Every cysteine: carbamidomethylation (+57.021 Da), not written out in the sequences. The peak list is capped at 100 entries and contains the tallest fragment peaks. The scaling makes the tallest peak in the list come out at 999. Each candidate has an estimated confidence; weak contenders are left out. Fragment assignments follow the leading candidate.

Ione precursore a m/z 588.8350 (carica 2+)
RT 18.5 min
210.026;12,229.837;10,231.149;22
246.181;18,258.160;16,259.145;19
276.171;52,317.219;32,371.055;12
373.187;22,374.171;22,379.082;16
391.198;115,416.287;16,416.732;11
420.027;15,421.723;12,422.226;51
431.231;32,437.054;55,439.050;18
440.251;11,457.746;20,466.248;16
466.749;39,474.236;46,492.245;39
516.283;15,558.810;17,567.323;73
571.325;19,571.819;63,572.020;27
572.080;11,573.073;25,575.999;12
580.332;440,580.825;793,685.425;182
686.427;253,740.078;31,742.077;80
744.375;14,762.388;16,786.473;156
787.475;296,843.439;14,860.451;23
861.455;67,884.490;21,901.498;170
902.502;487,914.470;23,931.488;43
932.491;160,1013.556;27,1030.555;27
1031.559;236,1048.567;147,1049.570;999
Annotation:
y2 +VK	246.181
y3 +A	317.219
y4 +V	416.287
y7 +PAT	685.425
y8 +T	786.473
y9 +D	901.498
y10 +F	1048.567
b2 +KF	276.171
b3 +D	391.198
b4 +T	492.245
b8	860.451
b9 +A	931.488
b9(2+)	466.248
b10 +V	1030.555
b2-18	258.160
b2-17	259.145
b3-18	373.187
b3-17	374.171
b4-18	474.236
b8-18(2+)	421.723
b9-17	914.470
int PATVA	440.251
Match: KFDTPATVAVK
Confidence: firm, 99%
Modified residues: none
Calculated monoisotopic mass: 1175.6550 Da
Intensity explained: 21%
From protein: Bifunctional purine biosynthesis protein PurH (purH, A0A2C9TWR9)
Species: Staphylococcus aureus
Precursor neutral mass: 1175.655 Da
Residues whose order the peaks leave open: P5-T7

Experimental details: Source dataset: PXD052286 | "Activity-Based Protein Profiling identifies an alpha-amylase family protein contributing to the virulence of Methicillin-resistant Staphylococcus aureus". Material from Staphylococcus aureus was analysed. The sample: strain: USA300 JE2; material: cells; medium: tryptic soy agar with 100 mM MgCl2; time: 24 h growth; extract: streptavidin enrichment of probe-labelled proteins. Proteolysis was carried out with trypsin. Recorded with CID fragmentation (instrument: LTQ Orbitrap).